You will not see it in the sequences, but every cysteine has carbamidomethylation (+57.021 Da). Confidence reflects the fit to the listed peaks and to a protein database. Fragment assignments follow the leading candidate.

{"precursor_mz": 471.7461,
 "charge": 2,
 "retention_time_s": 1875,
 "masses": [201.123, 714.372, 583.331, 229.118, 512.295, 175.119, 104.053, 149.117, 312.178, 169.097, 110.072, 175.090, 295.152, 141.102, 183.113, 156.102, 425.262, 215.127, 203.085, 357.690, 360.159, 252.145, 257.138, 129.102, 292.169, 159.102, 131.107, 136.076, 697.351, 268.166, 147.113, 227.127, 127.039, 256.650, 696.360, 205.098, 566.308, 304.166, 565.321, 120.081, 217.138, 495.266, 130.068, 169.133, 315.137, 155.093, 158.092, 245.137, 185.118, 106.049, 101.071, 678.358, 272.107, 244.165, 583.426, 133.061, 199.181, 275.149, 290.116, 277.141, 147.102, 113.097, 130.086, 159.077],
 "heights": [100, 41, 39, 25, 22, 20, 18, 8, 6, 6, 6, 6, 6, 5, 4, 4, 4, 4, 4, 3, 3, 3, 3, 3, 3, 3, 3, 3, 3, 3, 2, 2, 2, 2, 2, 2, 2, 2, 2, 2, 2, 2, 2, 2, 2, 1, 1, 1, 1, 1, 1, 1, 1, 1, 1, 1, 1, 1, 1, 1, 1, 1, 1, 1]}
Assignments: 175.119 y1 +R, 312.178 y2 +H, 425.262 y3 +I, 512.295 y4 +S, 256.650 y4^2, 583.331 y5 +A, 292.169 y5^2, 714.372 y6 +M, 357.690 y6^2, 229.118 b2 +DI, 360.159 b3 +M, 158.092 y1-NH3, 295.152 y2-NH3, 495.266 y4-NH3, 565.321 y5-H2O, 566.308 y5-NH3, 696.360 y6-H2O, 697.351 y6-NH3, 201.123 a2, 159.077 internal AS, 175.090 internal MA-CO, 203.085 internal MA, 272.107 internal MAS-H2O, 290.116 internal MAS, 104.053 M immonium, 110.072 H immonium
Call: DIMASIHR (confidence 0.99)
Mass error: +2.5 ppm
Cleavages seen: 6 of 7
Protein match: Dynein-1-beta heavy chain, flagellar inner arm I1 complex (DHC10, Q9MBF8)
Location: 841-848
Taxon: Chlamydomonas reinhardtii
Measured neutral mass: 941.478 Da
Order taken from the database: D1-I2

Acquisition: Origin (species): Chlamydomonas reinhardtii. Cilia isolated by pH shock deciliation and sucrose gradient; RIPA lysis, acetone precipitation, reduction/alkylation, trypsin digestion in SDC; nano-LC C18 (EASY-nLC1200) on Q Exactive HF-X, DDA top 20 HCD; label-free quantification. The sample was digested using trypsin. Fragment ions were generated by HCD.